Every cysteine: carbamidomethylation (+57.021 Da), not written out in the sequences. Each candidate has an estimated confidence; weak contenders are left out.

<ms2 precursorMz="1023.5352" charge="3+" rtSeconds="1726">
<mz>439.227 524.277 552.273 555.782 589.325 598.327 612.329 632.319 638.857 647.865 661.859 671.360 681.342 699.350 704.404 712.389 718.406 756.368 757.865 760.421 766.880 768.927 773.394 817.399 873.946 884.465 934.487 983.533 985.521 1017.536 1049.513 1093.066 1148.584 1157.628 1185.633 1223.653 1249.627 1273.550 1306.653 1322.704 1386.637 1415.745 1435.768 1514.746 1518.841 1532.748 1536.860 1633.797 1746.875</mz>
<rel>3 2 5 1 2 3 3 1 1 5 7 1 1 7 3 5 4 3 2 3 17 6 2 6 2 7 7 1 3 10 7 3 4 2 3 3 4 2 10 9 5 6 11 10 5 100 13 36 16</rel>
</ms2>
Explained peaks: 632.319: y5 | 760.421: y6 | 934.487: y8 | 1049.513: y9 | 1148.584: y10 | 1249.627: y11 | 1306.653: y12 | 1532.748: y14 | 766.880: y14++ | 1633.797: y15 | 817.399: y15++ | 1746.875: y16 | 873.946: y16++ | 1093.066: y20++ | 1185.633: y22++ | 1415.745: y26++ | 552.273: b5 | 699.350: b6 | 756.368: b7 | 884.465: b8 | 555.782: b10++ | 1223.653: b11 | 612.329: b11++ | 1322.704: b12 | 661.859: b12++ | 718.406: b13++ | 1536.860: b14 | 768.927: b14++ | 1514.746: y14-H2O | 757.865: y14-H2O++ | 681.342: b6-H2O | 1518.841: b14-H2O | 1017.536: precursor-H2O+++
Best candidate: HTEALFGKPEIVITPEGTVDSSKDEQIK
Certainty: 99%
Could also be: none in contention
Modified residues: none | Formula: C135H218N34O47 | Calculated monoisotopic mass: 3067.5714 Da | Error: +4.0 ppm | Intensity explained: 87% | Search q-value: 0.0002 | Stretches of unproven order: H1-T2, E3-L5, P9-E10, P15-E16, D24-K28

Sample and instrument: organism=Arabidopsis thaliana. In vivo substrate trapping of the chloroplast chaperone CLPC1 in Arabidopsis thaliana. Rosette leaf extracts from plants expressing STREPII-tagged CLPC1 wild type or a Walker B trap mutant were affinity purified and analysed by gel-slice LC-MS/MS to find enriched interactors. Experimental condition: material: rosette leaf, StrepTactin affinity eluate. Protease: trypsin. The measurements were made on Q Exactive.